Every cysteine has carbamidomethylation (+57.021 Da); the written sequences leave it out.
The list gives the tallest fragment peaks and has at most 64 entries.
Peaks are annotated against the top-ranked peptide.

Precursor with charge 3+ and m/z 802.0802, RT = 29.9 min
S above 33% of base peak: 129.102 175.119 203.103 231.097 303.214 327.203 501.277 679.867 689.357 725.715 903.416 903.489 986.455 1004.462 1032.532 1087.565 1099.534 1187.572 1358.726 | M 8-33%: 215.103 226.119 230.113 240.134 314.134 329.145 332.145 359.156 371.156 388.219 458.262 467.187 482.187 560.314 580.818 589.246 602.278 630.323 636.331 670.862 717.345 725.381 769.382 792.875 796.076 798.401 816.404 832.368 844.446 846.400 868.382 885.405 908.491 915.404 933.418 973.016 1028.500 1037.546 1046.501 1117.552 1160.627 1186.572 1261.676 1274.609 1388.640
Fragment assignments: y1 (175.119), a2 (203.103), internal-TQ (230.113), b2 (231.097), y2 (303.214), b3-H2O (314.134), internal-PTK (327.203), b3 (332.145), internal-ETQ (359.156), internal-KN[Deamidated]TL (458.262), y4 (560.314), y9++ (580.818), b5 (589.246), y11-H2O++ (670.862), y11++ (679.867), y5 (689.357), b6 (717.345), y18+++ (725.381), y18+++ 13C (725.715), p-H2O+++ (796.076), b7 (832.368), y14++ (844.446), y7 (903.489), y15++ (908.491), b8-H2O (915.404), b8 (933.418), y16++ (973.016), y8 (1032.532), b9 (1046.501), y18++ (1087.565), y9 (1160.627), y10 (1261.676), y11 (1358.726)
Sequences that fit:
1) TETQEKN[Deamidated]TLPTKETIEQEKR (prob. 99%)
Molecular formula: C100H170N28O40
Mass error: +2.4 ppm
Share of listed intensity explained: 61%
Bond coverage: 16 of 19
Source protein: Thymosin beta-10 (TMSB10, P63313)
Location: 21-40
Observed mass: 2403.219 Da
Order taken from the database: T1-E2, T14-I15, Q17-E18

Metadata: The sample was sourced from Homo sapiens. Protease used: trypsin. The fragmentation method was HCD.